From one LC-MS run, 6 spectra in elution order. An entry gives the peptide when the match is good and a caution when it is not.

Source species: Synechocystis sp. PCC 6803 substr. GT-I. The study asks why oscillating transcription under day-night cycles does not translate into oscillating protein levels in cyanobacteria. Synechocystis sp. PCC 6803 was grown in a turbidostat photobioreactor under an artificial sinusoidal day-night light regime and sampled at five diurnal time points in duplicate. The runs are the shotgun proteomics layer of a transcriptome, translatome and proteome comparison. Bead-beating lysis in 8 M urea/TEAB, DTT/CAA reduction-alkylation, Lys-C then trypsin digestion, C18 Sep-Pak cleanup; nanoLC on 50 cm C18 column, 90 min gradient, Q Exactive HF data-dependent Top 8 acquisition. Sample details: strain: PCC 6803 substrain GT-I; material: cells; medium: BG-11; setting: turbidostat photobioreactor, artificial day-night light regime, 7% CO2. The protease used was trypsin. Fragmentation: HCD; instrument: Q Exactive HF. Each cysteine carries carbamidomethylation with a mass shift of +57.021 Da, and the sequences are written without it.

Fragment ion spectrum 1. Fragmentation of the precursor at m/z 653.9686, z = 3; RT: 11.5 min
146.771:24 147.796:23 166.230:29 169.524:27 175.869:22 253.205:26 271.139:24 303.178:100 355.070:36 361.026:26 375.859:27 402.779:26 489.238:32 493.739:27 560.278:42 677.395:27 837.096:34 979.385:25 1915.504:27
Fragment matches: nothing assigned
Possible peptides: none found

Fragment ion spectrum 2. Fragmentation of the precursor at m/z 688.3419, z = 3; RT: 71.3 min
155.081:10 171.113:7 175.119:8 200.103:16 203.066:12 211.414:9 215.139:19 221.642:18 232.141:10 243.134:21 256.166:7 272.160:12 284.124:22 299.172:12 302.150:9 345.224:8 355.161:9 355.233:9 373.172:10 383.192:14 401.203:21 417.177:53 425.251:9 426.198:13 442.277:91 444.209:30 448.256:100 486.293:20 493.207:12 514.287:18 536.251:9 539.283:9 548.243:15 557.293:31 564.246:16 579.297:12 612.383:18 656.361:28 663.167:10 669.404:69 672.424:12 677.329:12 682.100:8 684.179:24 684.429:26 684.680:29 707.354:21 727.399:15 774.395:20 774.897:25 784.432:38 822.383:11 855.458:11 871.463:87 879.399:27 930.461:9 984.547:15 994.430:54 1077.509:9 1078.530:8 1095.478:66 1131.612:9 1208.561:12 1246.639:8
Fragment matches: nothing assigned
Possible peptides: no confident match
Some peaks fit a peptide that may have been co-isolated: LETGIPGFDFLSDGGLPLGR, charge 3, m/z 687.69; its peaks: y1 175.119, y2 232.141, b2 243.134, y3 345.224, b4 401.203, y4 442.277, b5 514.287, y6 612.383, y7 669.404, y8 784.432, y9 871.463, b9 930.461, y10 984.547, y11 1131.612, y12 1246.639

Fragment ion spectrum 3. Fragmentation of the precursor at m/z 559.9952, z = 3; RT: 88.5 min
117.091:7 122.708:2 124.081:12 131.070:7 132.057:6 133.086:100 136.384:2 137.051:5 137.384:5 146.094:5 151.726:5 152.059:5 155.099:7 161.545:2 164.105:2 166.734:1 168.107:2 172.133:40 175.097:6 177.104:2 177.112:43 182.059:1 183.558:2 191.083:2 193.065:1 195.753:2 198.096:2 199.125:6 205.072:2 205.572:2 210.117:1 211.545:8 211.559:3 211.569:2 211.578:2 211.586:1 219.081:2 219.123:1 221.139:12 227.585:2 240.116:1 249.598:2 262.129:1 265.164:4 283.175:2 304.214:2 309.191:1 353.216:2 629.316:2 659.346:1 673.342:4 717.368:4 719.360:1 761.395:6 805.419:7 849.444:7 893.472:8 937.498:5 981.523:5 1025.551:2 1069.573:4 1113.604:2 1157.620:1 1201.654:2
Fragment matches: nothing assigned
Possible peptides: no reliable match

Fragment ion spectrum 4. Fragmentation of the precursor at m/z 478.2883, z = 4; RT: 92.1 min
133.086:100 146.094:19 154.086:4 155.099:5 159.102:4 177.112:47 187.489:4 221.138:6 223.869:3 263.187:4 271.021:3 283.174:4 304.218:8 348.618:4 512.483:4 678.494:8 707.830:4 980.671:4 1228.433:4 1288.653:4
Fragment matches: nothing assigned
Possible peptides: none found

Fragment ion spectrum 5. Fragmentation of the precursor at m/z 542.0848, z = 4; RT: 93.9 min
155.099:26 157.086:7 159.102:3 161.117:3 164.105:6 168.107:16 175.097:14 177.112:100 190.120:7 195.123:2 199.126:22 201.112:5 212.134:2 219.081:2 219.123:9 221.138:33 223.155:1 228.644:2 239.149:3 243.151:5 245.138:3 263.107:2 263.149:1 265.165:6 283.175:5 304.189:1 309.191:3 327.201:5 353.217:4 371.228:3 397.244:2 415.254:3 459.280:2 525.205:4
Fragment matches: nothing assigned
Possible peptides: no reliable match

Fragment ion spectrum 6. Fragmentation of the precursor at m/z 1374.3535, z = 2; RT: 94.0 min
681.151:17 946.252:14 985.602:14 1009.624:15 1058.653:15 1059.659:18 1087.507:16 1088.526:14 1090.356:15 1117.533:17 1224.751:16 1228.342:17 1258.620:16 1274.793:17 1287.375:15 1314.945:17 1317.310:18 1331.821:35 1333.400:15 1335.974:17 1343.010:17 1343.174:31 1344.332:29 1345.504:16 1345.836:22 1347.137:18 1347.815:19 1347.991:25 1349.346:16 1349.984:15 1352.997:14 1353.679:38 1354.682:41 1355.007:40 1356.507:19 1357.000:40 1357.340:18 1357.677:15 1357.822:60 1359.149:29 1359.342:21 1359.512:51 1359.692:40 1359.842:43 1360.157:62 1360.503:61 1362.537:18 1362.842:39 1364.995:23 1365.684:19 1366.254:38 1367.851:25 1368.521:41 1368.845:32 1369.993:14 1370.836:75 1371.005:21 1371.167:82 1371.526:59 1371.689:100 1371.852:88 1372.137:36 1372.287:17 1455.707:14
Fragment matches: nothing assigned
Possible peptides: unidentified